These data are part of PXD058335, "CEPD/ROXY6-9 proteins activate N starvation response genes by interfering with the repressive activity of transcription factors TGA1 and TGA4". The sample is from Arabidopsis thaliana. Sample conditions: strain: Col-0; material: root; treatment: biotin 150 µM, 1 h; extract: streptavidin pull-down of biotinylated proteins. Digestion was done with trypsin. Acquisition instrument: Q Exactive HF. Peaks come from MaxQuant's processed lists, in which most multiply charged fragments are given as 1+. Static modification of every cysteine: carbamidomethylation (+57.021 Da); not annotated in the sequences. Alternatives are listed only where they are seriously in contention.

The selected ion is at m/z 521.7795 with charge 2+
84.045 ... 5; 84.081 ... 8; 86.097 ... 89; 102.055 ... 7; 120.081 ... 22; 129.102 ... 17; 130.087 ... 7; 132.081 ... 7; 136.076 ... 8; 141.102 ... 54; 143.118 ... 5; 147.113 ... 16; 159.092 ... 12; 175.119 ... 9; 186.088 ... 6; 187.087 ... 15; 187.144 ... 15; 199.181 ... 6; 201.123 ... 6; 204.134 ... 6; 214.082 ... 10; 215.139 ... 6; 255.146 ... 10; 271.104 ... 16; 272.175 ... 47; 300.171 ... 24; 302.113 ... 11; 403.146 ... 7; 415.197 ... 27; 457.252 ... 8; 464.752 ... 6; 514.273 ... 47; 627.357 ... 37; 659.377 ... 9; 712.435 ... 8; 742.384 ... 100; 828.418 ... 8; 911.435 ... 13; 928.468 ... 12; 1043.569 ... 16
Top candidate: LWDLGGQPR as its M+1 isotope
Confidence: 90%
Chemical formula: C47H72N14O13
Matched intensity: 62%
Bonds covered: 7 of 8
Neutral mass: 1041.544 Da (M+1 peak)
Fragment matches: {"y(1)": 175.119, "y(2)": 272.175, "y(4)": 457.252, "y(5)": 514.273, "y(6)": 627.357, "y(7)": 742.384, "y(8)": 928.468, "b(2)": 300.171, "b(3)": 415.197, "y(2)-NH3": 255.146, "y(8)-NH3": 911.435, "int(GQ)": 186.088, "int(WD)": 302.113, "imm. Q-NH3": 84.045, "imm. L/I": 86.097, "imm. W": 159.092}